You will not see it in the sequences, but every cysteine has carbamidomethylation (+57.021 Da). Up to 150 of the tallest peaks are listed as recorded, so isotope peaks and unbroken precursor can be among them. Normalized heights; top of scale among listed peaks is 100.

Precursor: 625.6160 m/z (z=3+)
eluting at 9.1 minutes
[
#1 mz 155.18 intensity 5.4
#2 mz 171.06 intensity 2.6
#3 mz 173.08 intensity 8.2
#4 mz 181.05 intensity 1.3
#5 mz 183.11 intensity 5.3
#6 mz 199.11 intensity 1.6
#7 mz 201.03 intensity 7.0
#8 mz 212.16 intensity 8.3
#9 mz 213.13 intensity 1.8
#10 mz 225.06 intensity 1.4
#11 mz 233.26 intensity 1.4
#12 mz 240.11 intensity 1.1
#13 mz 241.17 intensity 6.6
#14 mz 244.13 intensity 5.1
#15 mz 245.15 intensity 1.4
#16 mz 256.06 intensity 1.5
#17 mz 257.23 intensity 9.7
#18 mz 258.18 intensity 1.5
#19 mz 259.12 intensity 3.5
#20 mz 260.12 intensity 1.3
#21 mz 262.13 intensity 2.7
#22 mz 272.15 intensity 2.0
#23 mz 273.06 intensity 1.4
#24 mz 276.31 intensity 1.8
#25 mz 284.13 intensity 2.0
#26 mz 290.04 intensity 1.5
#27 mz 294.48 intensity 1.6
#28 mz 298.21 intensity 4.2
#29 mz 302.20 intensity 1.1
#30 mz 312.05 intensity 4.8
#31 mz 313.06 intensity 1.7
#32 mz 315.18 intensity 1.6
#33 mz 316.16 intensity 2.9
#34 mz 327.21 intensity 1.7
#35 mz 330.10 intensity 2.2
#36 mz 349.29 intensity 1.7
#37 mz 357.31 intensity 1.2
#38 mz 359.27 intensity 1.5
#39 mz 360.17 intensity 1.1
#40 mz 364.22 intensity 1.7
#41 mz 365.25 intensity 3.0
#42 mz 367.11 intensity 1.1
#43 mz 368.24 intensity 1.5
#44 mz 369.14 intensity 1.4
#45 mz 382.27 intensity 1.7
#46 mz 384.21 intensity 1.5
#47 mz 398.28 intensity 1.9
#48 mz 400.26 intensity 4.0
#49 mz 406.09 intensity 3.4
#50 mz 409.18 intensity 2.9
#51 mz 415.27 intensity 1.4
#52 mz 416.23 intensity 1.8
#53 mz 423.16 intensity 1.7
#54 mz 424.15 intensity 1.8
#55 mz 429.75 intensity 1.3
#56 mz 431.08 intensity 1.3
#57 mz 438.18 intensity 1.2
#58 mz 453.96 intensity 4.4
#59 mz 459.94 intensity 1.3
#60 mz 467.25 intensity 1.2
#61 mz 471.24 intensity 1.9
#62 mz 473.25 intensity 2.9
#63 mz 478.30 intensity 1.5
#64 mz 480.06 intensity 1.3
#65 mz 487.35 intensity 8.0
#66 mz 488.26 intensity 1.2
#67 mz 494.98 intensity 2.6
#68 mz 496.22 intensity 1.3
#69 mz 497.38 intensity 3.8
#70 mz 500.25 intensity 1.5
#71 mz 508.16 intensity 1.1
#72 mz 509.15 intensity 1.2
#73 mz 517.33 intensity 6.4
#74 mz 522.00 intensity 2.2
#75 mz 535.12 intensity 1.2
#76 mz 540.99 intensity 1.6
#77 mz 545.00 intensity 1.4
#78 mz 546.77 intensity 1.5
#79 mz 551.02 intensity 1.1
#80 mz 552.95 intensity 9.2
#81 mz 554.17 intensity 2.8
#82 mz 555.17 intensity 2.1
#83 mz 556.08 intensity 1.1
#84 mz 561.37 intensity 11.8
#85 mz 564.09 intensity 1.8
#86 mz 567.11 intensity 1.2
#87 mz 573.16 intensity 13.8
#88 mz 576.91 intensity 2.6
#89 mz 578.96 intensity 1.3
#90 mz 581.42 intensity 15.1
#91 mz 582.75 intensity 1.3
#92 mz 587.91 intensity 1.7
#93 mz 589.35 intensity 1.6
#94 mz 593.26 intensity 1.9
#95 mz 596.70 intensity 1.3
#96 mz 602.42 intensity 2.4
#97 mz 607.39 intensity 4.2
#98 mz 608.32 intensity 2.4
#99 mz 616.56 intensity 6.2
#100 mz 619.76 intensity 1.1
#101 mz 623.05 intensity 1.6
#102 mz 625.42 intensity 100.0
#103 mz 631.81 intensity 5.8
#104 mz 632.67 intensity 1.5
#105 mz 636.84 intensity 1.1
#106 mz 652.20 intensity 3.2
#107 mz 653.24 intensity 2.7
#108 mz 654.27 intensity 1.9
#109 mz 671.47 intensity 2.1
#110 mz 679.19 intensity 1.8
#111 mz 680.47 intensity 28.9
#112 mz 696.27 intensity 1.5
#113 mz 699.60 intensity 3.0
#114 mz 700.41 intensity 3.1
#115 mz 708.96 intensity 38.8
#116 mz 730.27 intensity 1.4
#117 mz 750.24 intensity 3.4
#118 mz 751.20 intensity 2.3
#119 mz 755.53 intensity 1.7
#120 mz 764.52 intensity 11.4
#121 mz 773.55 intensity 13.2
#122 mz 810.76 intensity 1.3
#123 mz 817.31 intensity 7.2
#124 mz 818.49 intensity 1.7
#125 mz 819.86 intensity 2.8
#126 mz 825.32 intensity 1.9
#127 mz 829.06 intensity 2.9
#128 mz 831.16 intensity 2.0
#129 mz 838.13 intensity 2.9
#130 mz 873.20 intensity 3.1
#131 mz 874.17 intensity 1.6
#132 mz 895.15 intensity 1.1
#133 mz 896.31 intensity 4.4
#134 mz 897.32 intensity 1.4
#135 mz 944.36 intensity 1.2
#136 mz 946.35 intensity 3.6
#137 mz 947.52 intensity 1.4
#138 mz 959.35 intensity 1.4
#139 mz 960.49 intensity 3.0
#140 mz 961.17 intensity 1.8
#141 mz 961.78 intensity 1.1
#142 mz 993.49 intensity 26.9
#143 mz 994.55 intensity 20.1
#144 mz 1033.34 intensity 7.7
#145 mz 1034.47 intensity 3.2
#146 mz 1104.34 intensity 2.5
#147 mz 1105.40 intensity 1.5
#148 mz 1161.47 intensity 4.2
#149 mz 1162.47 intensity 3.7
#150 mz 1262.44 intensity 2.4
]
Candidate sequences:
  EAEEGPTGASESQDSPRK (confidence 99%)
Chemical formula: C74H119N23O34
Monoisotopic mass: 1873.8290 Da
Precursor mass error: -1.5 ppm
Intensity explained: 36%
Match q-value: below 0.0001
From protein: SH3 and PX domain-containing protein 2A (SH3PXD2A, Q5TCZ1)
Taxon: Homo sapiens
Precursor neutral mass: 1873.826 Da
Annotated peaks:
400.26: y3
487.35: y4
244.13: y4++
730.27: y6
817.31: y7
946.35: y8
1033.34: y9
517.33: y9++
552.95: y10++
1161.47: y11
581.42: y11++
1262.44: y12
631.81: y12++
680.47: y13++
453.96: y13+++
708.96: y14++
773.55: y15++
873.20: y17++
201.03: b2
330.10: b3
573.16: b12++
764.52: y15-H2O++
183.11: b2-H2O
312.05: b3-H2O
173.08: a2
488.26: y4 M+1
818.49: y7 M+1
947.52: y8 M+1
1034.47: y9 M+1
1162.47: y11 M+1

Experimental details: The study covers Homo sapiens and Human coronavirus OC43. The sample: strain: HEK293; material: cells. The peptides come from proteins digested with trypsin. The mass spectrometer used was Orbitrap Fusion Lumos, with HCD as the fragmentation method. Fragment m/z values are accurate only to about 0.5.